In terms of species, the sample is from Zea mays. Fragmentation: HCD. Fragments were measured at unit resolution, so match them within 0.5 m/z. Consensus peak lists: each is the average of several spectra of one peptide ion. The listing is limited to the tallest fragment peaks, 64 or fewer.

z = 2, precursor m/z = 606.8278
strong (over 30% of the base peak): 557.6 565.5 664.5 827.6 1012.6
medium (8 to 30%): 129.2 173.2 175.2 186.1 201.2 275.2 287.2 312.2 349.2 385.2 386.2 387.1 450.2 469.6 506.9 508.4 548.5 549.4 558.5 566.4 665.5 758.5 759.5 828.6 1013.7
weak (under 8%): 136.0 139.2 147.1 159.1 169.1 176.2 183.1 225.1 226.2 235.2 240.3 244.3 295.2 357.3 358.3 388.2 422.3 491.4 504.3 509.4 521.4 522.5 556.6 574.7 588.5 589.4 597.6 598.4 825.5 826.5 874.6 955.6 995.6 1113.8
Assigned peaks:
175.2	y1+ +R
312.2	y2+ +H
508.4	y4+ +PV
565.5	y5+ +G
664.5	y6+ +V
827.6	y7+ +Y
955.6	y8+ +Q
1012.6	y9+ +G
506.9	y9++
1113.8	y10+ +T
557.6	y10++
201.2	b2+ +VT
386.2	b4+ +GQ
549.4	b5+ +Y
295.2	y2-NH3+
491.4	y4-NH3+
995.6	y9-NH3+
183.1	b2-H2O+
240.3	b3-H2O+
173.2	a2+
521.4	a5+
548.5	y10-H2O++ or y5-NH3+
509.4	y4+ 13C
566.4	y5+ 13C
665.5	y6+ 13C
828.6	y7+ 13C
1013.7	y9+ 13C
Interpretation: VTGQYVGPVHR
Confidence in the match: 99%
Explained intensity: 67%
Order not shown by the fragments: P8-V9